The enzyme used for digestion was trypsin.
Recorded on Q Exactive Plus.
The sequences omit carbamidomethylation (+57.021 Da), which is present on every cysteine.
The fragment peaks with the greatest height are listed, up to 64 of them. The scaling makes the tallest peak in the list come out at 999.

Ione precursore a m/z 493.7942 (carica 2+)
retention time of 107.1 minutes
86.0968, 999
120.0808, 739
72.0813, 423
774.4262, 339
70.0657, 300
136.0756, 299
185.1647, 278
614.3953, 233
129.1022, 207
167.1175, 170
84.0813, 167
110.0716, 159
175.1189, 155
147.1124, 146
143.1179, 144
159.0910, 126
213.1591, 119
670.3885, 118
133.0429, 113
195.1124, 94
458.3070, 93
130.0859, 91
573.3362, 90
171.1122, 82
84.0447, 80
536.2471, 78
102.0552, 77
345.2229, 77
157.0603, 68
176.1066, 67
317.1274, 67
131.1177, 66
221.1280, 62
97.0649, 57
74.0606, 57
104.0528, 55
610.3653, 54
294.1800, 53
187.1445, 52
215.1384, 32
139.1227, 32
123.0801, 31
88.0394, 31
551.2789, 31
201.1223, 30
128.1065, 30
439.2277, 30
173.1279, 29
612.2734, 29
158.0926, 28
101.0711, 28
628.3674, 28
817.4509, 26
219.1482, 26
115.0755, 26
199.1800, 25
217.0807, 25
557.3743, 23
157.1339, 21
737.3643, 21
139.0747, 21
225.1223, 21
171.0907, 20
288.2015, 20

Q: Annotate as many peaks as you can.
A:
175.1189  y1
288.2015  y2
345.2229  y3
458.3070  y4
557.3743  y5
614.3953  y6
774.4262  y7
213.1591  b2
158.0926  y1-17
185.1647  a2
317.1274  int(CGV)
72.0813  V immonium
86.0968  L/I immonium
133.0429  C(cam) immonium

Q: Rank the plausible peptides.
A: VLCGVLGLR
Chance of being right: 98%

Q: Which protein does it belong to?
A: Adenylate cyclase type 8 (Adcy8, P97490), residues 513 to 521 (not unique: other genes encoding it, 3).

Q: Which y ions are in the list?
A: y1, y2, y3, y4, y5, y6 and y7.